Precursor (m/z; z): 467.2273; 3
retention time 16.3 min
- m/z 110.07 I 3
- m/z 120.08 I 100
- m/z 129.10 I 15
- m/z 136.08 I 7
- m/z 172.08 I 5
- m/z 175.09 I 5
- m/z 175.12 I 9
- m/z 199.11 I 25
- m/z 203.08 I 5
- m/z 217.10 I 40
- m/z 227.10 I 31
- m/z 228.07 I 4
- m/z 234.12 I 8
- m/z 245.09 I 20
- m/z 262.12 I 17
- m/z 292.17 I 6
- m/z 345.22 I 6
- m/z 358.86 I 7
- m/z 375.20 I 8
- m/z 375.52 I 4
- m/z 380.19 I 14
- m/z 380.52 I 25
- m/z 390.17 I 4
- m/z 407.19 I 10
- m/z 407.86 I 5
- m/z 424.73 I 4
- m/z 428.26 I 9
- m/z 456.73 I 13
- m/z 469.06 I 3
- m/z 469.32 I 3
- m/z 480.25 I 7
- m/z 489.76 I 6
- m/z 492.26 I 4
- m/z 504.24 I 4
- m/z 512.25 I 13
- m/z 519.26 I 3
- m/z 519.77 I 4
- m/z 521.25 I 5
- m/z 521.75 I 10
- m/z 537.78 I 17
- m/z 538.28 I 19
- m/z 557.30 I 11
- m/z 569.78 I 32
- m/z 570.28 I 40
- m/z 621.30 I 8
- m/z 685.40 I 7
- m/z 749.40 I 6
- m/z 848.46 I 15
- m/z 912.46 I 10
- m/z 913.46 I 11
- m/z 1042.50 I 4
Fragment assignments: {"175.12": "y1 +R", "345.22": "y3 +GL", "492.26": "y4 +M[Oxidation]", "621.30": "y5 +E", "749.40": "y6 +K", "375.20": "y6++", "912.46": "y7 +Y", "456.73": "y7++", "521.25": "y8++ +E", "569.78": "y9++ +P", "380.19": "y9+++", "262.12": "b2 +FN", "428.26": "y4-CH4SO", "557.30": "y5-CH4SO", "685.40": "y6-CH4SO", "848.46": "y7-CH4SO", "424.73": "y7-CH4SO++", "512.25": "y8-H2O++", "537.78": "y9-CH4SO++", "245.09": "b2-NH3", "234.12": "a2", "199.11": "PE-CO internal", "227.10": "PE internal", "292.17": "YK internal", "390.17": "PEY internal", "120.08": "Imm-F", "136.08": "Imm-Y", "538.28": "y9-CH4SO++ M+1", "570.28": "y9++ M+1", "913.46": "y7 M+1"}
Assignment: FNPEYKEM[Oxidation]GLR
How sure: 0.99
Modifications: oxidation on M8 | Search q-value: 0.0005 | Residues whose order the peaks leave open: F1-N2, G9-L10

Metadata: Sample details: material: biological traces on historical clothing; extract: SDS-PAGE single band, trypsin digest. The peptides come from proteins digested with trypsin. MS used: Orbitrap Astral.